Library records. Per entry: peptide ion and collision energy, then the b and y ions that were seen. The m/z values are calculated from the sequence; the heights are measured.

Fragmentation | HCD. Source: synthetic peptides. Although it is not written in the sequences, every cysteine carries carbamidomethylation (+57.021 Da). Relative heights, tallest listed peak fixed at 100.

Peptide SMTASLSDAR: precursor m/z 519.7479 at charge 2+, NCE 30
175.119	28	y1
219.080	37	b2
246.156	31	y2
320.127	16	b3
361.183	6	y3
391.165	2	b4
448.215	39	y4
561.299	33	y5
648.331	88	y6
719.368	58	y7
820.416	100	y8

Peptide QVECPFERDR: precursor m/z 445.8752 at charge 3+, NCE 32
175.119	47	y1
223.627	8	y3(2+)
228.134	2	b2
288.148	3	y4(2+)
290.146	5	y2
357.177	2	b3
361.683	8	y5(2+)
410.209	100	y6(2+)
490.224	63	y7(2+)
523.740	1	b8(2+)
554.746	88	y8(2+)
575.290	1	y4
581.253	4	b9(2+)
604.280	16	y9(2+)
722.358	2	y5
819.411	4	y6

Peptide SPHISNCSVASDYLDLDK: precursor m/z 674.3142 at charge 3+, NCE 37
147.113	100	y1
185.092	22	b2
262.140	46	y2
318.659	19	b6(2+)
322.151	34	b3
375.224	74	y3
435.235	30	b4
490.251	77	y4
522.267	22	b5
603.335	38	y5
636.310	28	b6
766.398	44	y6
796.341	17	b7
881.425	30	y7
883.373	52	b8
968.457	71	y8
1039.494	79	y9
1138.563	13	y10

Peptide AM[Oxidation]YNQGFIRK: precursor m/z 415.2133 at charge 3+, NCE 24
147.113	23	y1
219.080	10	b2
303.214	3	y2
310.698	3	y5(2+)
431.748	9	y7(2+)
513.280	100	y8(2+)
563.366	7	y4
586.798	30	y9(2+)
620.388	18	y5
748.446	7	y6
862.489	3	y7

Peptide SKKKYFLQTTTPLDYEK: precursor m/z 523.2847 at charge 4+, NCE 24
147.113	7	y1
216.134	3	b2
276.155	3	y2
277.626	1	y4(2+)
344.229	1	b3
375.554	1	b9(3+)
382.695	100	y6(2+)
409.236	2	b10(3+)
433.219	8	y7(2+)
439.219	8	y3
442.919	1	b11(3+)
475.270	2	b12(3+)
512.303	9	b8(2+)
512.964	1	b13(3+)
554.246	39	y4
562.827	11	b9(2+)
613.351	42	b10(2+)
635.388	2	b5
663.874	71	b11(2+)
667.330	17	y5
764.383	61	y6
865.430	6	y7

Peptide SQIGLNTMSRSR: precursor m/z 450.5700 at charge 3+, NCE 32
175.119	8	y1
216.098	47	b2
262.151	2	y2
318.666	1	y5(2+)
329.182	2	b3
369.190	4	y6(2+)
386.203	1	b4
418.252	1	y3
426.211	11	y7(2+)
482.753	9	y8(2+)
505.284	2	y4
511.264	100	y9(2+)
567.806	98	y10(2+)
631.835	1	y11(2+)
636.325	2	y5
714.378	1	b7
737.372	2	y6
851.415	2	y7
1021.521	1	y9

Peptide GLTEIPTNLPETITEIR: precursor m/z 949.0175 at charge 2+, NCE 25
171.113	2	b2
175.119	2	y1
272.160	5	b3
288.203	3	y2
401.203	41	b4
417.246	1	y3
479.764	1	y8(2+)
514.287	30	b5
518.293	5	y4
593.327	1	y10(2+)
611.340	1	b6
631.377	1	y5
692.378	33	y12(2+)
712.388	1	b7
732.425	2	y6
748.920	7	y13(2+)
813.441	1	y14(2+)
826.430	3	b8
861.468	1	y7
863.965	1	y15(2+)
939.515	7	b9
958.520	34	y8
1071.604	7	y9
1165.610	1	b11
1185.647	3	y10
1286.695	3	y11
1379.742	1	b13
1383.748	100	y12
1480.789	1	b14
1496.832	2	y13
1609.832	1	b15
1625.875	1	y14